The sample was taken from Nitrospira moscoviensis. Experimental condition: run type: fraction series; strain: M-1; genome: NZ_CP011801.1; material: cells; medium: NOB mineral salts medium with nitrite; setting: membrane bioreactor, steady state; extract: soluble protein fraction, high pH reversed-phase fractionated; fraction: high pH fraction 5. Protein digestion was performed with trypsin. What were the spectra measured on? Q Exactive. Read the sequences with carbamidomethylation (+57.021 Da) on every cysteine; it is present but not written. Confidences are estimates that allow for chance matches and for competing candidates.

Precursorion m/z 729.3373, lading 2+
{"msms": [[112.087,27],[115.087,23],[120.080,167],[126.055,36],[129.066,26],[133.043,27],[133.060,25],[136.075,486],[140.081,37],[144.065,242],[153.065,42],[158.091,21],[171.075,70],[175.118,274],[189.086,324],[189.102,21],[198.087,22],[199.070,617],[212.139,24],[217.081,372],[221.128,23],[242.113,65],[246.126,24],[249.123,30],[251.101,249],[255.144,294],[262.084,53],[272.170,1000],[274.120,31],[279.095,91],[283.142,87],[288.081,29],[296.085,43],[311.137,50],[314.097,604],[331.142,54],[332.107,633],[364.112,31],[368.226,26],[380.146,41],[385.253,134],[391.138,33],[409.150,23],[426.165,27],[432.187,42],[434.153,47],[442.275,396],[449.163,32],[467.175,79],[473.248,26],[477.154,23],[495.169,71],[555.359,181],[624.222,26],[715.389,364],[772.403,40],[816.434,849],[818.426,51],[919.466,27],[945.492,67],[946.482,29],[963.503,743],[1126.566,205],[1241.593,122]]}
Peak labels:
  272.170 y2
  816.434 y7
  963.503 y8
  332.107 b3
  199.070 b2-H2O
  314.097 b3-H2O
  136.075 immonium Y
  442.275 y4
  217.081 b2
  715.389 y6
  189.086 a2
  255.144 y2-NH3
  175.118 y1
  251.101 internal-DY-CO
  1126.566 y9
  555.359 y5
  120.080 immonium F
  385.253 y3
  1241.593 y10
  279.095 internal-DY
  283.142 internal-YF-CO
  467.175 a4
  495.169 b4
  945.492 y8-H2O
  331.142 internal-CLG
  262.084 internal-TC
  311.137 internal-YF
  432.187 internal-TCLG
  380.146 internal-TDY
  391.138 internal-FTC-H2O
  274.120 internal-CL
  249.123 internal-FT
  946.482 y8-NH3
  133.043 immonium C(cam)
  426.165 internal-DYF
  112.087 immonium R-NH3
  624.222 b5-H2O
  368.226 y3-NH3
  473.248 y8-H2O 2+
  246.126 internal-CL-CO
  221.128 internal-FT-CO
  477.154 b4-H2O
  409.150 internal-FTC
  158.091 y1-NH3
Best candidate: DTDYFTCLGIPR, probability 0.99
Monoisotopic mass: 1456.6657 Da; Error: -3.9 ppm; Share of listed intensity explained: 91%; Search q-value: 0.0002; Protein's organism: Nitrospira moscoviensis; Residues whose order the peaks leave open: D1-T2